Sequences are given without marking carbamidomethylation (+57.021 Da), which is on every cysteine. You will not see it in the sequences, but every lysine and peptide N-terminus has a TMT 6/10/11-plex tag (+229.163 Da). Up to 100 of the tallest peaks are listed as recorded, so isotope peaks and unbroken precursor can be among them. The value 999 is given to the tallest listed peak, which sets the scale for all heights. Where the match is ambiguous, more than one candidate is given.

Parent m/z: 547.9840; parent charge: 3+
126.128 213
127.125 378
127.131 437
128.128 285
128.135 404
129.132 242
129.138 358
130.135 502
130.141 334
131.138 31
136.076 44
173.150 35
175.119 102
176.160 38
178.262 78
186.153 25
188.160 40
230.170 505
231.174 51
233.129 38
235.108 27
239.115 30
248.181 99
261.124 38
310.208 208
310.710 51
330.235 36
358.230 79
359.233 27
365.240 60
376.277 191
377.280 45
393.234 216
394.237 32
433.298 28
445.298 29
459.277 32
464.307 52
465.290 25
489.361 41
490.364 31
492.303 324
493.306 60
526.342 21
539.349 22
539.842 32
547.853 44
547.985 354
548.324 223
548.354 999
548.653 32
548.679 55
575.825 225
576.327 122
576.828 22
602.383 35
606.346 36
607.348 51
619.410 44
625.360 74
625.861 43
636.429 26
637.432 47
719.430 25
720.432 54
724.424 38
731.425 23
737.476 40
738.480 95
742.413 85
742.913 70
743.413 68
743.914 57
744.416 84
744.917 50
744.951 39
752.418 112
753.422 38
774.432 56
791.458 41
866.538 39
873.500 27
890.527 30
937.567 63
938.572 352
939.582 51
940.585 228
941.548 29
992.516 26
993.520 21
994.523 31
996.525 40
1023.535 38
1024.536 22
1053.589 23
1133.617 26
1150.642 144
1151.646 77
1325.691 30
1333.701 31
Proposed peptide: YVPYVGDSKR
ID confidence: very high
Elemental formula: C70[13C]8H122N16[15N]2O20
Calculated mass: 1640.9292 Da
Error: +0.6 ppm
Explained intensity: 63%
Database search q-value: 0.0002
Annotated peaks: 126.128 is tag reporter; 127.125 is tag reporter; 127.131 is tag reporter; 128.128 is tag reporter; 128.135 is tag reporter; 129.132 is tag reporter; 129.138 is tag reporter; 130.135 is tag reporter; 130.141 is tag reporter; 131.138 is tag reporter; 136.076 is imm Y; 175.119 is y1; 230.170 is cleaved tag; 231.174 is cleaved tag iso1; 310.208 is y3 2+; 310.710 is y3 2+ iso1; 365.240 is a1; 393.234 is b1; 394.237 is b1 iso1; 464.307 is a2; 492.303 is b2; 493.306 is b2 iso1; 547.985 is precursor 3+; 548.324 is precursor 3+ iso1; 575.825 is y8 2+; 576.327 is y8 2+ iso1; 576.828 is y8 2+ iso2; 602.383 is y3-NH3; 619.410 is y3; 625.360 is y9 2+; 625.861 is y9 2+ iso1; 724.424 is a4; 752.418 is b4; 753.422 is b4 iso1; 774.432 is y5-NH3; 791.458 is y5; 873.500 is y6-NH3; 890.527 is y6; 1023.535 is b7; 1024.536 is b7 iso1; 1053.589 is y7; 1133.617 is y8-NH3; 1150.642 is y8; 1151.646 is y8 iso1

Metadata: The sample originates from Cricetulus griseus. Recorded for this sample: tmt channels: CHO-K1-IgG cells, CHL-YN-IgG cells, lung tissue (triplicates); fraction: 12. Peptides were produced with trypsin as the protease. For these measurements the instrument was Orbitrap Fusion Lumos and fragmentation was done by HCD.